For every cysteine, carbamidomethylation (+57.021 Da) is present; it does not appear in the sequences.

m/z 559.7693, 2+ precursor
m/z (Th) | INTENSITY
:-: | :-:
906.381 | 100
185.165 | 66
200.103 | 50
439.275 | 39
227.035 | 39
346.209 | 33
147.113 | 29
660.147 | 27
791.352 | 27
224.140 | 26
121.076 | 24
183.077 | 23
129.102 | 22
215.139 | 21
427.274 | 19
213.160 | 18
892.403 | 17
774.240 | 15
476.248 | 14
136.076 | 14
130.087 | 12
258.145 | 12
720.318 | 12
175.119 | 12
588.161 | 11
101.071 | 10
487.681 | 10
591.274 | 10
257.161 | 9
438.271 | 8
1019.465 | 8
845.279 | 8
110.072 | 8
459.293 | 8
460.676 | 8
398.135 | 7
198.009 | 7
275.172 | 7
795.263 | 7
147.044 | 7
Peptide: VIDAEDATER (0.99)
Mods: none; Elemental formula: C45H75N13O20; Calculated mass: 1117.5251 Da; Mass error: -1.0 ppm; Protein: Phosphoglucosamine mutase (glmM, P9WN41); Protein positions: 152-161; Organism: Mycobacterium tuberculosis; Measured neutral mass: 1117.524 Da; Order taken from the database: A7-E9
Ion assignments:
- y1, 175.119
- a2, 185.165
- b2, 213.160
- y4, 476.248
- y5, 591.274
- y6, 720.318
- y7, 791.352
- y8, 906.381
- y9, 1019.465

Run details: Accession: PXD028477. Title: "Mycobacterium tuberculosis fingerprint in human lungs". The study covers Homo sapiens and Mycobacterium tuberculosis H37Rv. Sample conditions: material: exhaled breath condensate; extract: total protein, trypsin digest. Proteins were cut into peptides with trypsin. Acquired on Q Exactive HF-X.